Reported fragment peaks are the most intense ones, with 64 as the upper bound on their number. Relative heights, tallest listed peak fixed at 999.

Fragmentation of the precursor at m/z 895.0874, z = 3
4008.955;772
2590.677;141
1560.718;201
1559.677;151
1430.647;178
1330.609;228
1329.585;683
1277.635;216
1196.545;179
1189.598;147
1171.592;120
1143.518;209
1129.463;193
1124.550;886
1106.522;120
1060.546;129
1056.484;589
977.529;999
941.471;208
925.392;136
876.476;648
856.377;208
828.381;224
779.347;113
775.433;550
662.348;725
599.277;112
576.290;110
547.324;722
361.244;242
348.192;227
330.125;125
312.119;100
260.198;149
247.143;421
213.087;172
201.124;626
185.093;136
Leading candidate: TVFVEHDLDSADTEM(ox)TTIDWTIK, 99%
PTMs: oxidation on M15; Chemical formula: C117H179N27O43S; Calculated monoisotopic mass: 2682.2371 Da; Mass error: +1.2 ppm; Matched intensity: 71%; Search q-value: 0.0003; Order not fixed by the main ion series: T1-V2, V4-D7, A11-D12, I22-K23
Fragment ions:
4008.955;772 = ?
2590.677;141 = ?
1560.718;201 = ?
1559.677;151 = b14
1430.647;178 = b13
1330.609;228 = ?
1329.585;683 = b12
1277.635;216 = ?
1196.545;179 = b11-18
1189.598;147 = ?
1171.592;120 = ?
1143.518;209 = b10
1129.463;193 = ?
1124.550;886 = y9
1106.522;120 = ?
1060.546;129 = ?
1056.484;589 = b9
977.529;999 = y8
941.471;208 = b8
925.392;136 = ?
876.476;648 = y7
856.377;208 = ?
828.381;224 = b7
779.347;113 = ?
775.433;550 = y6
662.348;725 = y5
599.277;112 = ?
576.290;110 = ?
547.324;722 = y4
361.244;242 = y3
348.192;227 = b3
330.125;125 = ?
312.119;100 = ?
260.198;149 = y2
247.143;421 = internal VF
213.087;172 = ?
201.124;626 = b2
185.093;136 = ?

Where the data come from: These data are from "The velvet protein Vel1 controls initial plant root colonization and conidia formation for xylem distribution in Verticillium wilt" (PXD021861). The sample derives from Verticillium dahliae JR2. Experimental condition: strain: JR2; material: mycelium; medium: potato dextrose medium; time: 72 h growth; extract: GFP-Trap affinity pull-down. The proteins underwent trypsin digestion. Acquisition instrument: Q Exactive HF. Charge deconvolution was applied to those fragments whose charge was readable.